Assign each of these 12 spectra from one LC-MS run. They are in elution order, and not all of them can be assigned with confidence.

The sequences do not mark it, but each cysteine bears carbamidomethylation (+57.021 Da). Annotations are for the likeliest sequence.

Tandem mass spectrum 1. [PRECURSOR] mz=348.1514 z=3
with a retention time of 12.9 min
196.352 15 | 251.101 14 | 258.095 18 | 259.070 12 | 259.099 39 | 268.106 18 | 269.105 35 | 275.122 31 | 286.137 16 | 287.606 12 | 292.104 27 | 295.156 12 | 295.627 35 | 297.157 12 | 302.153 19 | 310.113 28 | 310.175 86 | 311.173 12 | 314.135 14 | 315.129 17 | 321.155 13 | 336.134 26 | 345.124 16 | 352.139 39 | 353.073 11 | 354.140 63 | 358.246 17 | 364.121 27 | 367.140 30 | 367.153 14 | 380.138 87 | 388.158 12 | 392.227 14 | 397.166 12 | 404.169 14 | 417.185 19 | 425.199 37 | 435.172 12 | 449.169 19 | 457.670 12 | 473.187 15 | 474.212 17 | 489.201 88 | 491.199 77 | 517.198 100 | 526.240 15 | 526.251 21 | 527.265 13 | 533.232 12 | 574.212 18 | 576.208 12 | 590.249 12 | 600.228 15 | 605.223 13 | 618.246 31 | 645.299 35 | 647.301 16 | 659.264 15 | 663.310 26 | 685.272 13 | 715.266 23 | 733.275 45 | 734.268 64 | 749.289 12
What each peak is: {"310.175": "y2 +YK", "425.199": "y3 +D", "526.251": "y4 +T", "663.310": "y5 +H", "380.138": "b3 +(pyro)-QMH", "517.198": "b4 +H", "259.099": "b4++", "618.246": "b5 +T", "733.275": "b6 +D", "367.140": "b6++", "645.299": "y5-H2O", "600.228": "b5-H2O", "715.266": "b6-H2O", "352.139": "a3", "489.201": "a4", "590.249": "a5", "354.140": "int(HTD)", "491.199": "int(HHTD)"}
Putative peptide: (pyro)-QMHHTDYK
Confidence: 0.95
Other contenders: none

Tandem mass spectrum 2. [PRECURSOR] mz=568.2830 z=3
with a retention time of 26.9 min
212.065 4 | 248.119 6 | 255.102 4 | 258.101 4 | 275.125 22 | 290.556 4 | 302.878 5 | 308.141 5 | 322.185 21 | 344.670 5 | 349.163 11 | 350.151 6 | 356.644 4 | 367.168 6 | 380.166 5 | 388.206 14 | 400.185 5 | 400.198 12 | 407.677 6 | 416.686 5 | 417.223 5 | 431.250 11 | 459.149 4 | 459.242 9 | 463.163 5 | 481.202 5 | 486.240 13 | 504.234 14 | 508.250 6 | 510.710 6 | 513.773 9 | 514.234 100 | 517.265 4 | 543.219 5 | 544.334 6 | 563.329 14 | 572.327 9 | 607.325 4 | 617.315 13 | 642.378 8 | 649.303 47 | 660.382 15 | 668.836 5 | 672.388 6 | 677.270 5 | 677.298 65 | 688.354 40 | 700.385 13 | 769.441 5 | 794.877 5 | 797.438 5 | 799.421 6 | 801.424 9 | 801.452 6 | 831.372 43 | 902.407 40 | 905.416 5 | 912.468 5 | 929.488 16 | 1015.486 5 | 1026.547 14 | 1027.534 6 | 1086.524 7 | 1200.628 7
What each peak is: {"517.265": "y4", "902.407": "y7 +CPQ", "1015.486": "y8 +I", "508.250": "y8++", "688.354": "b6", "344.670": "b6++", "801.424": "b7 +I", "400.198": "y3-H2O"}
Putative peptide: ANCKLTICPQVENR
Confidence: 0.60
Other contenders: none

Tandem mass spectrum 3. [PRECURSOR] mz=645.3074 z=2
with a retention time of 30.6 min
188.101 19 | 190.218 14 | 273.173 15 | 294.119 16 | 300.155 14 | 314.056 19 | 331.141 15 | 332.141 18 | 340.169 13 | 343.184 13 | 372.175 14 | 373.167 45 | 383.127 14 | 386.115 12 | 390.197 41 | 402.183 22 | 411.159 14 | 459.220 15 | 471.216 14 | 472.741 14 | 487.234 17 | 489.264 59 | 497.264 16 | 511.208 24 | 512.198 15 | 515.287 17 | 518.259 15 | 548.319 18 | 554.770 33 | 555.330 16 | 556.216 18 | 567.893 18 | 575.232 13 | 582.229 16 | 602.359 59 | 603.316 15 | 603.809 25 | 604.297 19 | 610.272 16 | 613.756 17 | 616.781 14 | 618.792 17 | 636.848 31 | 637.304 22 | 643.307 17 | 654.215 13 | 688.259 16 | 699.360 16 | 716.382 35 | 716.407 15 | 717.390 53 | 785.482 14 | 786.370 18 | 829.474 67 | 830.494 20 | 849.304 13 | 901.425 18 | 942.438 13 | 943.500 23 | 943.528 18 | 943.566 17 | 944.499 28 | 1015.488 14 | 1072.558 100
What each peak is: {"390.197": "y3 +QDK", "489.264": "y4 +V", "602.359": "y5 +I", "716.382": "y6 +N", "829.474": "y7 +L", "943.528": "y8 +N", "1072.558": "y9 +E", "688.259": "b6", "373.167": "y3-NH3", "699.360": "y6-NH3", "556.216": "b5-H2O", "471.216": "int(ENLN)"}
Putative peptide: GCENLNIVQDK
Confidence: 0.99
Other contenders: none

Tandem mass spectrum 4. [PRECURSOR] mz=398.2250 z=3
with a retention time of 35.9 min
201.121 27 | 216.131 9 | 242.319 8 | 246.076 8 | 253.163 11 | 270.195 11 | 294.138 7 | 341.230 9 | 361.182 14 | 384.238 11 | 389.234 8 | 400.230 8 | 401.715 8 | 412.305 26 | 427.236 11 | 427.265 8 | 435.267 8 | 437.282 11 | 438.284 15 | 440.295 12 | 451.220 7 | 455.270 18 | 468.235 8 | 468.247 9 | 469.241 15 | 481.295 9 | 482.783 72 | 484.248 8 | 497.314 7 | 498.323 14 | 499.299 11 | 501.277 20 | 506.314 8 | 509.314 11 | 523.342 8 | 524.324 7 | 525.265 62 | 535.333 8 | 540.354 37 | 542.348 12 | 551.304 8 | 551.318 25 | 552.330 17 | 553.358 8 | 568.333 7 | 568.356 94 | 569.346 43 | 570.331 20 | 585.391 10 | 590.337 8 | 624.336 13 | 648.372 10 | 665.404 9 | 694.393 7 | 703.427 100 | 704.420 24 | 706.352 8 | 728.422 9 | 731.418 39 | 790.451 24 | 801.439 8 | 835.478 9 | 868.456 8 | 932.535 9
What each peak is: {"468.247": "y4", "525.265": "y5 +G", "624.336": "y6 +V", "482.783": "y9++ +IRA", "569.346": "b5", "216.131": "y2-H2O", "451.220": "y4-NH3", "201.121": "a2", "341.230": "int(IRA)", "384.238": "int(RAVG)", "440.295": "int(IRAV)"}
Putative peptide: DIIRAVGAYSK
Confidence: 0.90
Other contenders: none

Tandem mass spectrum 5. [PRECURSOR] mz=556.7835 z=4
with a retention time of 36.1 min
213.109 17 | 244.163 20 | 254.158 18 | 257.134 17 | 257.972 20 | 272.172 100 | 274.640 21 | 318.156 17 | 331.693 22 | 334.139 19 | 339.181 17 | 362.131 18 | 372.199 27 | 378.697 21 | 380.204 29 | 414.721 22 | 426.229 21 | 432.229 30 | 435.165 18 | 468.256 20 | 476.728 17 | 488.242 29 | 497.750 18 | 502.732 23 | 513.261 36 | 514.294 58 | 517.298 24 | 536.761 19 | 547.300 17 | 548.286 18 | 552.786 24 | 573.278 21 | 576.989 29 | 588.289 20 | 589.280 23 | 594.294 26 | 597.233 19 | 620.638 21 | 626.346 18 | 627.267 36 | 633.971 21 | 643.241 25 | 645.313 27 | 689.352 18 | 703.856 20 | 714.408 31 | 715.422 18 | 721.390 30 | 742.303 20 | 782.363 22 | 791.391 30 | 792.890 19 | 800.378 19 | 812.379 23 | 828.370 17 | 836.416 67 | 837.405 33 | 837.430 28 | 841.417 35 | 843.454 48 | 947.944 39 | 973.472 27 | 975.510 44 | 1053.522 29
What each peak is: {"517.298": "y5", "721.390": "y7 +GF", "836.416": "y8 +D", "973.472": "y9 +H", "689.352": "y19+++", "791.391": "b8", "1053.522": "b10 +VY", "244.163": "a3"}
Putative peptide: TGISHGHTVYVVHDGFEGLAK
Confidence: 0.90
Other contenders: none

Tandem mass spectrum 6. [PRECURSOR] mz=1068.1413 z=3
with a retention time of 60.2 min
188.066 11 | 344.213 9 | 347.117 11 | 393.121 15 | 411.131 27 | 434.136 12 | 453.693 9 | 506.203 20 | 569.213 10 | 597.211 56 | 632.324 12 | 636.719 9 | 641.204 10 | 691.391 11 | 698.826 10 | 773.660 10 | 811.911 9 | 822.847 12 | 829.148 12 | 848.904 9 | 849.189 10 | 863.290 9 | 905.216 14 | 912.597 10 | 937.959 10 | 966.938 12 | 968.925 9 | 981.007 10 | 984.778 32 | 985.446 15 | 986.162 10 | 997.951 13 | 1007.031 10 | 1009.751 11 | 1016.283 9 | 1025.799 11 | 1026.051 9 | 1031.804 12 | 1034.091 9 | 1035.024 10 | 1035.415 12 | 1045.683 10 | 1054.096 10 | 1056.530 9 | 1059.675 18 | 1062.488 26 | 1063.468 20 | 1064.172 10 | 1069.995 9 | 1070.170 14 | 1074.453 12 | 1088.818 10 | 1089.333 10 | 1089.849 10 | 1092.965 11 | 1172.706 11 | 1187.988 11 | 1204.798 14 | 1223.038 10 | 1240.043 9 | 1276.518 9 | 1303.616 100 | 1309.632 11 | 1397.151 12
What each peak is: {"632.324": "y9++", "1303.616": "y22++", "984.778": "y24+++ +CW", "411.131": "b3 +YSC", "597.211": "b4 +W", "393.121": "b3-H2O", "1276.518": "b11-NH3", "569.213": "a4", "1062.488": "precursor-NH3+++"}
Putative peptide: YSCWPDTPANTTANISCPWYLPWHHK
Confidence: 0.60
Other contenders: none

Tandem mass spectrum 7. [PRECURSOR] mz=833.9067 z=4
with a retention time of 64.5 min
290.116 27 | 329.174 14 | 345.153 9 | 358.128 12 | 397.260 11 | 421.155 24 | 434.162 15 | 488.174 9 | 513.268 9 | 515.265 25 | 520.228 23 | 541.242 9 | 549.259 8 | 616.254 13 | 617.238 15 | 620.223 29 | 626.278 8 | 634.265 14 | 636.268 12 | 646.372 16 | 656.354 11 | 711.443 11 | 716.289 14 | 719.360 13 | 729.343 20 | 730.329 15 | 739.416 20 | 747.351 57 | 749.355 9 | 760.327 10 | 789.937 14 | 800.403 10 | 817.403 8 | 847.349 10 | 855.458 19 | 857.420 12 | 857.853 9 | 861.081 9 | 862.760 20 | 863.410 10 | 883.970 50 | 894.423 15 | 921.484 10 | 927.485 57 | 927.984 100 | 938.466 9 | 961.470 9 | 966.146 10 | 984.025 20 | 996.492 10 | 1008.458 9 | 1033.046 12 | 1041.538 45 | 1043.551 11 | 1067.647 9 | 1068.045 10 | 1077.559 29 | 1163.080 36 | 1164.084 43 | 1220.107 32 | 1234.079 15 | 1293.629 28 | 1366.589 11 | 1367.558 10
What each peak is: {"397.260": "y3 +LHK", "711.443": "y6 +SKV", "1067.647": "y10", "646.372": "y12++ +SH", "739.416": "y13++ +W", "789.937": "y14++ +T", "855.458": "y15++ +M", "883.970": "y16++ +G", "927.485": "y17++ +S", "984.025": "y18++ +L", "656.354": "y18+++", "1041.538": "y19++ +D", "1163.080": "y22++ +GDA", "1220.107": "y23++ +N", "1293.629": "y24++ +F", "862.760": "y24+++", "938.466": "y26+++ +NI", "290.116": "b3 +TMG", "421.155": "b4 +M", "520.228": "b5 +V", "634.265": "b6 +N", "747.351": "b7 +I", "894.423": "b8 +F", "1008.458": "b9 +N", "1366.589": "b13", "1068.045": "y20-H2O++", "616.254": "b6-H2O", "617.238": "b6-NH3", "729.343": "b7-H2O", "730.329": "b7-NH3", "719.360": "a7", "434.162": "int(FNGD)", "927.984": "y17++ isotope"}
Putative peptide: TMGMVNIFNGDADLSGMTWSHGLSVSKVLHK
Confidence: 0.99
Other contenders: none

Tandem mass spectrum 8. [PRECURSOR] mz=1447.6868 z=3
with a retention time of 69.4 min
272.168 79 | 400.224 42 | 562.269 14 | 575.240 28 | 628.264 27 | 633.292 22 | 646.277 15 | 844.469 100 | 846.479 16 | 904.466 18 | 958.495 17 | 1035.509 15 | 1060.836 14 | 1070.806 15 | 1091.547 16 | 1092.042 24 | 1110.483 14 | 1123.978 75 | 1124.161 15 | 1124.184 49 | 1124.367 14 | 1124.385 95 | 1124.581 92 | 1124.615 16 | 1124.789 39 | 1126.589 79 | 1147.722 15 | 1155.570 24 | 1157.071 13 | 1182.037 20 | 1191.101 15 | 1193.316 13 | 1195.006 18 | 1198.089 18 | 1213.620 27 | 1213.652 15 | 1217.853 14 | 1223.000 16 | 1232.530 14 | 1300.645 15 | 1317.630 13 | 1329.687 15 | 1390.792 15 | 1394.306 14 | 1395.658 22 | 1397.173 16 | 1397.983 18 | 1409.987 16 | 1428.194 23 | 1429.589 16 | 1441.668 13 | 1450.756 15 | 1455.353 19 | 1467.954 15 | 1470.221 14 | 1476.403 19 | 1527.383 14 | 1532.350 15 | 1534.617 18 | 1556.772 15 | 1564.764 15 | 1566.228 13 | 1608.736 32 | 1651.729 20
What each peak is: {"272.168": "y2 +PR", "400.224": "y3 +Q", "844.469": "y7", "1126.589": "y10 +PGQ", "1213.620": "y11 +S", "1091.547": "y19++", "1155.570": "y20++ +Q", "1191.101": "y21++ +A", "575.240": "b5", "646.277": "b6 +A", "1232.530": "b12", "628.264": "b6-H2O", "1441.668": "precursor-H2O+++", "1092.042": "y19++ isotope"}
Putative peptide: TGTWEAPVDSSTSGLEQDVAQLNIAEQNWSPGQPSFLQPR
Confidence: 0.90
Other contenders: none

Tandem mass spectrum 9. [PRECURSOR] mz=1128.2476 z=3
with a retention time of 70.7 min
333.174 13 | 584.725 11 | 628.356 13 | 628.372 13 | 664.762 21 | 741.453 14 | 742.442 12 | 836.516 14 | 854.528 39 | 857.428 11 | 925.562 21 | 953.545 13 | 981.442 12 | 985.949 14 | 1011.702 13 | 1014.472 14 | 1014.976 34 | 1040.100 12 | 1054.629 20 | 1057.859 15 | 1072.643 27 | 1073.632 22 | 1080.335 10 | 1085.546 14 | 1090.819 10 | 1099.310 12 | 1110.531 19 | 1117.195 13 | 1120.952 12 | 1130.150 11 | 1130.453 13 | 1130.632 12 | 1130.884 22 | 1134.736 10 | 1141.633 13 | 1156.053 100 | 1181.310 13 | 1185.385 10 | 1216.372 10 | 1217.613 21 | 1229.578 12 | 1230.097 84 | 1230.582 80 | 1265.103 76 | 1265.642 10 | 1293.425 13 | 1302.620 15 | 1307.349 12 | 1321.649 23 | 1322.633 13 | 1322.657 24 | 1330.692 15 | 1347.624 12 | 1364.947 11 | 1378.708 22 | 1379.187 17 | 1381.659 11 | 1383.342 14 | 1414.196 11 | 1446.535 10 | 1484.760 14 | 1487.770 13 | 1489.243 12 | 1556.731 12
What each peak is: {"1014.472": "y18++", "1156.053": "y21++ +PSV", "1229.578": "y22++ +F", "1265.103": "y23++ +A", "1321.649": "y24++ +L", "628.372": "b7", "741.453": "b8 +L", "854.528": "b9 +L", "925.562": "b10 +A", "1072.643": "b11 +F", "836.516": "b9-H2O", "1054.629": "b11-H2O"}
Putative peptide: LGTLATALLAFPSVGPTFPTYYAHADTLCSVK
Confidence: 0.60
Other contenders: none

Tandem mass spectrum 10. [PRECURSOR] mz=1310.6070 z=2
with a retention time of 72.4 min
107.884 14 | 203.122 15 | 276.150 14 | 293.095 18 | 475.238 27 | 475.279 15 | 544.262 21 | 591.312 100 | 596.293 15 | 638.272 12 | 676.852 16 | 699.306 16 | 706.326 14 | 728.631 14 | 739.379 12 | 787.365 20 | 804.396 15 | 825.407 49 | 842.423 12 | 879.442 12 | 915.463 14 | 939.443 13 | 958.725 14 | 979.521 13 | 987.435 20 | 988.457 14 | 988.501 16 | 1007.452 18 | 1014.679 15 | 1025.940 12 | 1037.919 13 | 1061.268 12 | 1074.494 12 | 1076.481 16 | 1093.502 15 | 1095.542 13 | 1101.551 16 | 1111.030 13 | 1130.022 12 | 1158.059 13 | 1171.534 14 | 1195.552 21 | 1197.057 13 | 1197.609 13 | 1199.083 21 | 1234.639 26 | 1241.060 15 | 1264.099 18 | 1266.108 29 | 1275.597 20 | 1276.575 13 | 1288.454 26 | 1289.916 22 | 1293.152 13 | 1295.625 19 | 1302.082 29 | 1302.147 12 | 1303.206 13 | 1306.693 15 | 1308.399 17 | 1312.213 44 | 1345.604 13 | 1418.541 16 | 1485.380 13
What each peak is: {"591.312": "y5", "825.407": "y7 +SF", "988.457": "y8 +Y", "1101.551": "y9 +I", "1345.604": "y11 +DE", "1130.022": "y20++", "1195.552": "y21++ +M", "475.238": "b4", "804.396": "b7 +SLE", "1275.597": "b12", "544.262": "b5-H2O", "203.122": "a2", "1302.082": "precursor-NH3++"}
Putative peptide: MVMISLEGEDGLDEIYSFSESLR
Confidence: 0.90
Other contenders: none

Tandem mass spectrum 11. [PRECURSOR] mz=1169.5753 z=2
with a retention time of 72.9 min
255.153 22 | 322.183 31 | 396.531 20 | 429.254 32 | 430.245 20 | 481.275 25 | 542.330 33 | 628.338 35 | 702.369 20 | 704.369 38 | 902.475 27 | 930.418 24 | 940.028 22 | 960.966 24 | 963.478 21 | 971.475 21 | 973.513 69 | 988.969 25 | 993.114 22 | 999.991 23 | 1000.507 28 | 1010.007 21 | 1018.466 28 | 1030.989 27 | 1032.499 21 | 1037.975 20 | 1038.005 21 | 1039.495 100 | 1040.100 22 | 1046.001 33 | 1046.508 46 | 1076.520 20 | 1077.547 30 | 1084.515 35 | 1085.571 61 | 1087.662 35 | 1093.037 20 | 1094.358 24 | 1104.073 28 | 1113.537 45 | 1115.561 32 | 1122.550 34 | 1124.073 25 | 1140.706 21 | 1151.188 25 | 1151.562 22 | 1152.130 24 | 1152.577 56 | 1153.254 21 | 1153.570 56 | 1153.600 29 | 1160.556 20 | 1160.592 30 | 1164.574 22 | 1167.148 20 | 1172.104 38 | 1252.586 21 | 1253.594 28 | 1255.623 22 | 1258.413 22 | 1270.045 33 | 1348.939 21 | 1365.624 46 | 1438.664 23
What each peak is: {"322.183": "y2 +FR", "1365.624": "y11", "1039.495": "y18++", "429.254": "b4", "542.330": "b5 +L", "702.369": "b6 +C", "902.475": "b8 +TV", "973.513": "b9 +A", "1030.989": "y18-NH3++", "1160.556": "precursor-H2O++"}
Putative peptide: IFPALCTVAGTIFSCTNYFR
Confidence: 0.90
Other contenders: none

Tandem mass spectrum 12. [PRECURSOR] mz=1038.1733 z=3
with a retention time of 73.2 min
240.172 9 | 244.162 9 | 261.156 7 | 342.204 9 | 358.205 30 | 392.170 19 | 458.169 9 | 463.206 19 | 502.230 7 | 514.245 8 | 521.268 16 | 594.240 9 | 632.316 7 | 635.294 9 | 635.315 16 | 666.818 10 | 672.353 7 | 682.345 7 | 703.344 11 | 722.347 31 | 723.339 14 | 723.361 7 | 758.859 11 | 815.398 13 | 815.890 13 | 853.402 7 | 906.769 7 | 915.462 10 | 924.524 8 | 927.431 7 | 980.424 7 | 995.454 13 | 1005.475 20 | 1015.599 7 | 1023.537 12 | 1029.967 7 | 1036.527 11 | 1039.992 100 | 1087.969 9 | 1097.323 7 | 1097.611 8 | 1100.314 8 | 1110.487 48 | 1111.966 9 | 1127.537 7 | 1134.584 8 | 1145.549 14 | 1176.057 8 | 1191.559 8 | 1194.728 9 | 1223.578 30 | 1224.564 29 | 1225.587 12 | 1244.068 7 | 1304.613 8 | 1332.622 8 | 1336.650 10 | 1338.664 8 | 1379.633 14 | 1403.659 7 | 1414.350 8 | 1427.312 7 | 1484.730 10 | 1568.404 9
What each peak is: {"244.162": "y2 +PK", "358.205": "y3 +N", "521.268": "y4 +Y", "635.315": "y5 +N", "722.347": "y6 +S", "995.454": "y8 +CL", "1110.487": "y9 +D", "1223.578": "y10 +L", "1336.650": "y11 +I", "1244.068": "y20++", "915.462": "b8", "1145.549": "b10 +TE", "1039.992": "y17-H2O++", "1127.537": "b10-H2O", "342.204": "int(ILD)", "502.230": "int(ILDC)"}
Putative peptide: LLTALNECTEWGQIFILDCLSNYNPK
Confidence: 0.90
Other contenders: none

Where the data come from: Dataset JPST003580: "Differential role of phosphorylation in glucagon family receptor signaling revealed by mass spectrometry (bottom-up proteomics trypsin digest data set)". Organism(s): Homo sapiens. FreeStyle 293-F lysates; anti-FLAG (or streptavidin) enrichment on AssayMap Bravo; reduction, alkylation, trypsin/Lys-C digest; nanoElute C18 80 min gradient on timsTOF Pro, DDA-PASEF and DIA-PASEF; Mascot search and Skyline quantification. Sample conditions: strain: FreeStyle 293-F; material: cells; treatment: vehicle (DMSO); time: 10 min. The digesting enzyme was trypsin.